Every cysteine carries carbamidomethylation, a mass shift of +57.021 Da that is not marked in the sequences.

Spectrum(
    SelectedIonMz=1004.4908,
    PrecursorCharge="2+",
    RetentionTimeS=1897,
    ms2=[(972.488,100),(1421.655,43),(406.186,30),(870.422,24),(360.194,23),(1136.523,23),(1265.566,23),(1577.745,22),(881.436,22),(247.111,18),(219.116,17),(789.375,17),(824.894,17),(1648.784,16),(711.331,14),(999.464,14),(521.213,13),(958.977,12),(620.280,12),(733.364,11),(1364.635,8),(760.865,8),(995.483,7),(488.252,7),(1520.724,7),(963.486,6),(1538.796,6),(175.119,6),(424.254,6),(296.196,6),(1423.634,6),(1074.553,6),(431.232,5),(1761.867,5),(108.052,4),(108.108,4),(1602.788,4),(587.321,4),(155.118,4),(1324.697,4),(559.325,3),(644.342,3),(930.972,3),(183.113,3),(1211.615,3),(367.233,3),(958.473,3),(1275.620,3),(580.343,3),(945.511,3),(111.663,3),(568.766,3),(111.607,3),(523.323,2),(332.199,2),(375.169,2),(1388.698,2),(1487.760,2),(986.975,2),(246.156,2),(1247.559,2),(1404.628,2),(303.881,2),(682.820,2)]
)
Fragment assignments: 175.119 -> y1+ +R | 246.156 -> y2+ +A | 406.186 -> y3+ +C | 521.213 -> y4+ +D | 620.280 -> y5+ +V | 733.364 -> y6+ +L | 870.422 -> y7+ +H | 999.464 -> y8+ +E | 1136.523 -> y9+ +H | 568.766 -> y9++ | 1265.566 -> y10+ +E | 1364.635 -> y11+ +V | 682.820 -> y11++ | 1421.655 -> y12+ +G | 711.331 -> y12++ | 1520.724 -> y13+ +V | 760.865 -> y13++ | 1577.745 -> y14+ +G | 789.375 -> y14++ | 1648.784 -> y15+ +A | 824.894 -> y15++ | 1761.867 -> y16+ +L | 881.436 -> y16++ | 930.972 -> y17++ +V | 247.111 -> b2+ +M(+15.99)V | 360.194 -> b3+ +L | 431.232 -> b4+ +A | 488.252 -> b5+ +G | 587.321 -> b6+ +V | 644.342 -> b7+ +G | 1275.620 -> b12+ | 1388.698 -> b13+ +L | 1487.760 -> b14+ +V | 1602.788 -> b15+ +D | 1247.559 -> y10-H2O+ | 1404.628 -> y12-NH3+ | 183.113 -> b2-CH4SO+ | 296.196 -> b3-CH4SO+ | 367.233 -> b4-CH4SO+ | 424.254 -> b5-CH4SO+ | 523.323 -> b6-CH4SO+ | 580.343 -> b7-CH4SO+ | 945.511 -> b10-CH4SO+ | 1074.553 -> b11-CH4SO+ | 1211.615 -> b12-CH4SO+ | 1324.697 -> b13-CH4SO+ | 1538.796 -> b15-CH4SO+ | 219.116 -> a2+ | 332.199 -> a3+ | 559.325 -> a6+ | 972.488 -> p-CH4SO++ | 995.483 -> p-H2O++
Hits:
  M(+15.99)VLAGVGVEHEHLVDCAR: 0.99
Modified residues: oxidation on M1
Elemental formula: C84H138N26O27S2
Theoretical neutral mass: 2006.9666 Da
Mass error: +0.2 ppm
Intensity explained: 92%
Backbone bonds with an ion: 17 of 17
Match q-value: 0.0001
Observed mass: 2006.967 Da
Order taken from the database: none

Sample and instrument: The material is from Homo sapiens. Experimental condition: material: right atrium biopsy; clinical group: mitral valve regurgitation; fraction: 2. The digestion used trypsin. The spectra come from Q Exactive, and fragmentation was by HCD.